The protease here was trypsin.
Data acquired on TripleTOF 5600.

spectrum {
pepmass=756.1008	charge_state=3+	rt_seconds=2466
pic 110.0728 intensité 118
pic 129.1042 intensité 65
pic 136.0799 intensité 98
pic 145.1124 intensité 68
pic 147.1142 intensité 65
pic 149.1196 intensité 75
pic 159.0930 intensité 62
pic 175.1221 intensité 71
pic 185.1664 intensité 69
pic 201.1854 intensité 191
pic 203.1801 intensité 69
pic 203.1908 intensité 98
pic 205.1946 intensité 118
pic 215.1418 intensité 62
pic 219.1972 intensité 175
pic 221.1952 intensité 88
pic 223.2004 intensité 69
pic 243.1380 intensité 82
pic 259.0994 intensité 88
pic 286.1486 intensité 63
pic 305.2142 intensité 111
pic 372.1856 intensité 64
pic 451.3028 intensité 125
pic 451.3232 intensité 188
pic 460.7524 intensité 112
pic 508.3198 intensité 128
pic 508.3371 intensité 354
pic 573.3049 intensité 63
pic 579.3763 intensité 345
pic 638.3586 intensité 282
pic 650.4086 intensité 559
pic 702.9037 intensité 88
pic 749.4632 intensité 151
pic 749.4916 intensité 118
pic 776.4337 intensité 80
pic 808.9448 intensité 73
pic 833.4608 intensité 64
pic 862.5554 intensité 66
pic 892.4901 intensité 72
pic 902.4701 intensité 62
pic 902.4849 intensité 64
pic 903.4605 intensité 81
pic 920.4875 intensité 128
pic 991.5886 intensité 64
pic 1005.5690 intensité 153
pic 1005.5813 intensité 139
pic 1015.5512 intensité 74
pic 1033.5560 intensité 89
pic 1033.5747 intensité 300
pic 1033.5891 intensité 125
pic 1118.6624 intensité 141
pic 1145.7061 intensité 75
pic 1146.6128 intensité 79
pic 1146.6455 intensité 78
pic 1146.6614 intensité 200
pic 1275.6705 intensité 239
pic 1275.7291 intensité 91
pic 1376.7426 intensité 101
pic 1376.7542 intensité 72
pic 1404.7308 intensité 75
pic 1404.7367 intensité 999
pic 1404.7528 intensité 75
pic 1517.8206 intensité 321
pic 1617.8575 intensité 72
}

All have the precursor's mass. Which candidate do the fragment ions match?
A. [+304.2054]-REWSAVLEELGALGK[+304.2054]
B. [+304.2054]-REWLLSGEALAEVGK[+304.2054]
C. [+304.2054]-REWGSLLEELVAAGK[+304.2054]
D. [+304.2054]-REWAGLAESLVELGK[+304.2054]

C, peptide [+304.2054]-REWGSLLEELVAAGK[+304.2054].

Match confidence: secure, 99%
What each peak is:
451.3232  y1 +K[+304.2054]
508.3371  y2 +G
579.3763  y3 +A
650.4086  y4 +A
749.4916  y5 +V
862.5554  y6 +L
776.4337  b3 +[+304.2054]-REW
833.4608  b4 +G
920.4875  b5 +S
460.7524  b5^2+
1033.5747  b6 +L
1146.6614  b7 +L
638.3586  b8^2+ +E
1404.7367  b9 +E
1517.8206  b10 +L
808.9448  b11^2+ +V
902.4849  b5-H2O
903.4605  b5-NH3
1015.5512  b6-H2O
892.4901  a5
1005.5813  a6
1118.6624  a7
1376.7426  a9
159.0930  imm. W
305.2142  cleaved tag